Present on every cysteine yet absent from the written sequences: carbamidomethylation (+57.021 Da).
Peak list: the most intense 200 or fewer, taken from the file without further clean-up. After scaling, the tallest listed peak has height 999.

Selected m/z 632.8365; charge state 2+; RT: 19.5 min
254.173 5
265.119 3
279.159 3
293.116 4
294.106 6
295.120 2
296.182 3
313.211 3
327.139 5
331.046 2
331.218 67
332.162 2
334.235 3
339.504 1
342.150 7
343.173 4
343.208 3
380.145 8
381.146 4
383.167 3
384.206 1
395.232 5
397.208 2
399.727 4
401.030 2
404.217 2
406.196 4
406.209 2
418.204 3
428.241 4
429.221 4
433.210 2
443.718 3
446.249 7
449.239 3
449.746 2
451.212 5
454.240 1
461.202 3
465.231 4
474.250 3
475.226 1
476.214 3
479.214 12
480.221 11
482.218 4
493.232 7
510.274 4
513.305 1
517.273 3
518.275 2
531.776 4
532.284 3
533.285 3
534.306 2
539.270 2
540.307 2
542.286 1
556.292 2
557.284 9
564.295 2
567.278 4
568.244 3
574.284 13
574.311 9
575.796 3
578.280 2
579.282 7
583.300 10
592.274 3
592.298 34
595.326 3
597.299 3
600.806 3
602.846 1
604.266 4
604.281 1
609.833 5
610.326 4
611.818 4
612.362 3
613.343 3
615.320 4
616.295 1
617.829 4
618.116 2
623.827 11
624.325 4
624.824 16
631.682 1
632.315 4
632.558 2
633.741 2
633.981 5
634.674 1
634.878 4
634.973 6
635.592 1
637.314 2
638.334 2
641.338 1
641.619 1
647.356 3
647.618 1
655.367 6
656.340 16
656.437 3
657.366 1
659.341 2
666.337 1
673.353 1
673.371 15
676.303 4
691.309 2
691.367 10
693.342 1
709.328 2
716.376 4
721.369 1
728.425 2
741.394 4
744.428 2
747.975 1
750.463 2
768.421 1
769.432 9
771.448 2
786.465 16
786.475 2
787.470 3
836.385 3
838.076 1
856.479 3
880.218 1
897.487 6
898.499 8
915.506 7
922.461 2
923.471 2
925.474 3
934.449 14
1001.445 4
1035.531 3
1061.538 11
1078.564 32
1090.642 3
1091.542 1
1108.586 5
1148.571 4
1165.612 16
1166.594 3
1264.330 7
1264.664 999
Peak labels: y2-H2O = 313.21, y2 = 331.22, b3-H2O = 332.16, internal SYE = 380.15, internal SYE isotope = 381.15, internal YEI = 406.20, y3-H2O = 428.24, y3-NH3 = 429.22, y3 = 446.25, b4-H2O = 461.20, b4 = 479.21, internal SYEI = 493.23, y4-H2O = 556.29, y4-NH3 = 557.28, b5-H2O = 574.28, y4 = 574.31, y9++ = 583.30, b5 = 592.30, prec-H2O++ = 623.83, prec-H2O++ isotope = 624.33, y5-H2O = 655.37, y5-NH3 = 656.34, b6-H2O = 673.35, y5 = 673.37, b6 = 691.37, y6-NH3 = 769.43, y6 = 786.47, y6 isotope = 787.47, y7-H2O = 897.49, y7 = 915.51, b8 = 934.45, y8-NH3 = 1061.54, y8 = 1078.56, y9-NH3 = 1148.57, y9 = 1165.61, prec = 1264.66
First choice: VSYEIVQDRR, 99%
PTMs: none | Elemental formula: C54H89N17O18 | Calculated mass: 1263.6571 Da | Precursor mass error: +1.0 ppm | Cleavages seen: 8 of 9 | Protein: Cold-shock family protein (BruAb1_1486, Q57C20) | Location: 48-57 | Organism: Brucella abortus | Residues whose order the peaks leave open: none

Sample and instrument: Sample source (organism): Brucella abortus. Protease: trypsin. Mass spectrometer used: timsTOF Pro.